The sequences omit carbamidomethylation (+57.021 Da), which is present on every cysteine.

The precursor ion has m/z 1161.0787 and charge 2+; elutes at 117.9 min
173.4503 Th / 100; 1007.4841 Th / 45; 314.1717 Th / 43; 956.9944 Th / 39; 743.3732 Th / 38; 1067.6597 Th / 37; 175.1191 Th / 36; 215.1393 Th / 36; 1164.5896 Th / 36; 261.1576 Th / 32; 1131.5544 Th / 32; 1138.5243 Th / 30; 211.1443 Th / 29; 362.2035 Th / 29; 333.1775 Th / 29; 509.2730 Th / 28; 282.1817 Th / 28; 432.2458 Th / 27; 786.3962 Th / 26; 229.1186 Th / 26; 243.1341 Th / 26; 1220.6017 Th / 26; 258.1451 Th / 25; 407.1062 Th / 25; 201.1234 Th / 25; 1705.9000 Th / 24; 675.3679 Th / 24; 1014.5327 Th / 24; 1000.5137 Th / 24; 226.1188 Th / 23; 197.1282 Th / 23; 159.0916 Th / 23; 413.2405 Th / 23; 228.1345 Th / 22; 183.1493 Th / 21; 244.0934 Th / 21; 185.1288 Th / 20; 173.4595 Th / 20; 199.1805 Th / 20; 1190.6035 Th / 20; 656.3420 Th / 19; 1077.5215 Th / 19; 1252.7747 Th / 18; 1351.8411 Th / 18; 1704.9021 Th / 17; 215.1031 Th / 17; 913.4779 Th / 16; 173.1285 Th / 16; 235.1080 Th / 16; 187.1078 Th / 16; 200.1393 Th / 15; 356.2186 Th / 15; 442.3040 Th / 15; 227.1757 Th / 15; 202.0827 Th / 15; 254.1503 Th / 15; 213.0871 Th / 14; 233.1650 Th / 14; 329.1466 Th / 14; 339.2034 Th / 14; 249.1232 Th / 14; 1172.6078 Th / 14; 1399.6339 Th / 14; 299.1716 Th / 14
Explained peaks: 261.1576: y(2), 362.2035: y(3), 509.2730: y(4), 656.3420: y(5), 743.3732: y(6), 913.4779: y(8), 1000.5137: y(9), 1131.5544: y(10), 1077.5215: b(10), 1190.6035: b(11), 211.1443: b(2)-NH3, 339.2034: b(3)-H2O, 1172.6078: b(11)-H2O, 202.0827: int. GGS, 228.1345: int. IGG, 258.1451: int. SGI
ID: KVEIGGSENYIMSGISFFTNK (90%)
Molecular formula: C104H161N25O33S
Error: +0.8 ppm
Bonds covered: 9 of 20
Source protein: Choline/ethanolamine kinase (HMPREF0397_0551, D5RBG6)
Protein positions: 144-164
Taxon: Fusobacterium nucleatum
Precursor neutral mass: 2320.143 Da
Residues whose order the peaks leave open: K1-Y10, G14-I15, N20-K21
Likely interfering peptide: VSIACMDFNFMGGSMGSVVGEK, 2+, precursor 1162.01. Ions: 187.1078: b(2), 333.1775: y(3), 432.2458: y(4), 675.3679: y(7), 1007.4841: y(11), 1138.5243: y(12), 1399.6339: y(14)

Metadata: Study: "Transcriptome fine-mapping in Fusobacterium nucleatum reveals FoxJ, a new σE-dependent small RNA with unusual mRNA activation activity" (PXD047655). Organism of origin: Fusobacterium nucleatum subsp. nucleatum ATCC 23726. The sample: strain: ATCC 23726; material: cells; genome: NZ_CP028109.1. Cleavage enzyme: trypsin. Note that the data were acquired on Orbitrap Fusion with HCD fragmentation.